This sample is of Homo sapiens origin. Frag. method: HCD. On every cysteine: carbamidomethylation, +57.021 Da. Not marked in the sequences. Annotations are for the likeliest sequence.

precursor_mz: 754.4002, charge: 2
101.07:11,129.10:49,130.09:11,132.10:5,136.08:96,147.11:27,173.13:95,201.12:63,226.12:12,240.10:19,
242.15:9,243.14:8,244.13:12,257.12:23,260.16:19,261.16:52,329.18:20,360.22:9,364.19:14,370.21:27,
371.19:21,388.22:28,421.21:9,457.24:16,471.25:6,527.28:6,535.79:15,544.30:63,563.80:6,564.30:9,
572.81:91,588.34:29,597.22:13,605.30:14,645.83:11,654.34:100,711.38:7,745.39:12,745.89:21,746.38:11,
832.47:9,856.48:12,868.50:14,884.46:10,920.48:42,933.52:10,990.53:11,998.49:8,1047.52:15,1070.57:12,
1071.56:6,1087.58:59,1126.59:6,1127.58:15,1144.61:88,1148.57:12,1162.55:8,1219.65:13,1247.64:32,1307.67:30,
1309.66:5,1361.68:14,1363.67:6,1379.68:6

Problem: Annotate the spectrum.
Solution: y1 +K = 147.11; y2 +N = 261.16; y3 +V = 360.22; y7 = 832.47; y8 +T = 933.52; y9 +G = 990.53; y10 +P = 1087.58; y10²⁺ = 544.30; y11 +G = 1144.61; y11²⁺ = 572.81; y12 +Y = 1307.67; y12²⁺ = 654.34; b2 +SL = 201.12; b3 +Y = 364.19; b4 +G = 421.21; b10 = 1047.52; b11 +T = 1148.57; b12 +V = 1247.64; b13 +N = 1361.68; y1-H2O = 129.10; y1-NH3 = 130.09; y2-NH3 = 244.13; y10-NH3²⁺ = 535.79; y11-H2O = 1126.59; y11-NH3 = 1127.58; y11-H2O²⁺ = 563.80; y11-NH3²⁺ = 564.30; y12-NH3²⁺ = 645.83; a2 = 173.13; a12 = 1219.65; parent-H2O²⁺ = 745.39; parent-NH3²⁺ = 745.89; Imm-Y = 136.08

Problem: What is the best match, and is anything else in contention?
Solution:
* SLYGPGTNRTTVNK (firm, 99%)

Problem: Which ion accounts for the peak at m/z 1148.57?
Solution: Identity of m/z 1148.57: b11 - the first 11 residues (SLYGPGTNRTT), charge 1+.

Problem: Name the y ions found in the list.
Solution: y1, y2, y3, y7, y8, y9, y10, y11 and y12.

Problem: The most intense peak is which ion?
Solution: At m/z 654.34: y12²⁺, corresponding to the last 12 residues (YGPGTNRTTVNK), charge 2+.

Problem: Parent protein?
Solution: U3 small nucleolar RNA-associated protein NOL7 (NOL7, Q9UMY1), residues 197 to 210.